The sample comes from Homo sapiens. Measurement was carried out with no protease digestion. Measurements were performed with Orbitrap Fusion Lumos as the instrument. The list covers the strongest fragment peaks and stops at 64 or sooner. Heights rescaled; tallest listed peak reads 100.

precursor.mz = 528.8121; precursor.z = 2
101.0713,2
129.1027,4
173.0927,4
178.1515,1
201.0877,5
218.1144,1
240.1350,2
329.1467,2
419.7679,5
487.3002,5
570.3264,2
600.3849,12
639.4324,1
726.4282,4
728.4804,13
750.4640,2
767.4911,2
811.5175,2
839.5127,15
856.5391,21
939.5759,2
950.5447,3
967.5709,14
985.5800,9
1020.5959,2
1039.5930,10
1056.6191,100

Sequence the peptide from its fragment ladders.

Precursor m/z 528.8121 at 2+ works out to 1055.610 Da neutral mass.

For the y series, read from the C-terminus and start from water plus a proton (19.018):
y2 218.1144: +199.0966 = possibly A + Q (order not shown)
y4 487.3002: +269.1858 = possibly L/I + R (order not shown)
y5 600.3849: +113.0847 = L/I
y6 728.4804: +128.0955 = K
y7 856.5391: +128.0587 = Q
y8 985.5800: +129.0409 = E
From: last y ion; to: whole peptide (MH+); difference: 71.04 = A

Stepping through the b ions from the N-terminus, beginning from a proton (1.007):
b2 201.0877: +200.0804 = possibly A + E, or C + P (order not shown)
b3 329.1467: +128.0590 = Q
b5 570.3264: +241.1797 = possibly K + L/I (order not shown)
b6 726.4282: +156.1018 = R
b7 839.5127: +113.0845 = L/I
b8 967.5709: +128.0582 = Q
Step from the final b ion to the whole peptide (MH+ - H2O): 71.04 = A

The peptide that matches is AEQKLRIQA, with a calculated mass of 1055.609 Da. The ladders do not distinguish L from I.

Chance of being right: 99%
Matched peaks: y2 (218.1144); y4 (487.3002); y5 (600.3849); y6 (728.4804); y7 (856.5391); y8 (985.5800); b2 (201.0877); b3 (329.1467); b5 (570.3264); b6 (726.4282); b7 (839.5127); b8 (967.5709); b8-NH3 (950.5447); a2 (173.0927); a7 (811.5175); a8 (939.5759); p (1056.6191); immonium Q (101.0713)